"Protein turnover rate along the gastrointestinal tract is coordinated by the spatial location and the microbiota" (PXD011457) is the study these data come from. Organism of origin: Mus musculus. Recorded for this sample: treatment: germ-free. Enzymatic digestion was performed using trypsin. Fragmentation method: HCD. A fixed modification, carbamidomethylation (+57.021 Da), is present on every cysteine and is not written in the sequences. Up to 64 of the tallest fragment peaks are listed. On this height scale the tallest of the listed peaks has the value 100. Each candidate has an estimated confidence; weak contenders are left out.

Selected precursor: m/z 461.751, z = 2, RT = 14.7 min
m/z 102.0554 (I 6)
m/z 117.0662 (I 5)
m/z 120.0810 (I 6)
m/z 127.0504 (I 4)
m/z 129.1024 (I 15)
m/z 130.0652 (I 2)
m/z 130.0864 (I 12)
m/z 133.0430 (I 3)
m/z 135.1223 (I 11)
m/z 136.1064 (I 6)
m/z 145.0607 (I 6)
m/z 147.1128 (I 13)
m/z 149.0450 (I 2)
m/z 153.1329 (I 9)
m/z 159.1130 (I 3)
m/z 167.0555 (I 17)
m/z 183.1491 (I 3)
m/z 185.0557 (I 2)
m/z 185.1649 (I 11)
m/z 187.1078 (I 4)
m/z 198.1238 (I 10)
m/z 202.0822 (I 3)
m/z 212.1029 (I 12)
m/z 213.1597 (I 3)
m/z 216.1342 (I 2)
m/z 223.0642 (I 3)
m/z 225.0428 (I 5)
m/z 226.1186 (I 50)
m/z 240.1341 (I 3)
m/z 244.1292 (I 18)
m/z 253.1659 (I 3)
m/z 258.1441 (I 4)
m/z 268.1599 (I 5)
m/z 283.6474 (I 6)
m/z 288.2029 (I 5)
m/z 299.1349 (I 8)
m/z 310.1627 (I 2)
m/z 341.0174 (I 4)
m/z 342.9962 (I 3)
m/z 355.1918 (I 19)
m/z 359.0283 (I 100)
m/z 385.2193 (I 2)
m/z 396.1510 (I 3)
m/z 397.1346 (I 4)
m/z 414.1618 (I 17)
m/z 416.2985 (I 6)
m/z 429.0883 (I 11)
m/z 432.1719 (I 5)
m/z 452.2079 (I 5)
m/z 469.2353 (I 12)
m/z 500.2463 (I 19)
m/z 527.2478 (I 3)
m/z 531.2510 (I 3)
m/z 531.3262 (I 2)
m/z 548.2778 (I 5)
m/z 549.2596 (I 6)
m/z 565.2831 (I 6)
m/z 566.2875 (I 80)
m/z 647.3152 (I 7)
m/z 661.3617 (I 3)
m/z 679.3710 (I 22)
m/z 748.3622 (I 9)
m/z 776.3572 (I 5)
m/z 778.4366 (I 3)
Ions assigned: 153.1329: y1 +K(+6), 268.1599: y2 +D, 355.1918: y3 +S, 469.2353: y4 +N, 566.2875: y5 +P, 283.6474: y5²⁺, 679.3710: y6 +L, 778.4366: y7 +V, 145.0607: b2 +GS, 244.1292: b3 +V, 135.1223: y1-H2O, 136.1064: y1-NH3, 452.2079: y4-NH3, 548.2778: y5-H2O, 549.2596: y5-NH3, 661.3617: y6-H2O, 127.0504: b2-H2O, 226.1186: b3-H2O, 117.0662: a2, 216.1342: a3, 159.1130: int SV-CO, 185.1649: int VL-CO, 187.1078: int SV, 202.0822: int NS, 212.1029: int PN, 213.1597: int VL, 299.1349: int PNS, 414.1618: int PNSD
Possible identities:
1. GSVLPNSDK(+6) 0.99
PTMs: a heavy SILAC label on K9 | Elemental formula: C32[13C]6H65N11O15 | Calculated monoisotopic mass: 921.4863 Da | Matched intensity: 52% | Bond coverage: 7 of 8 | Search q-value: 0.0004 | Protein's organism: Mus musculus | Residues whose order the peaks leave open: G1-S2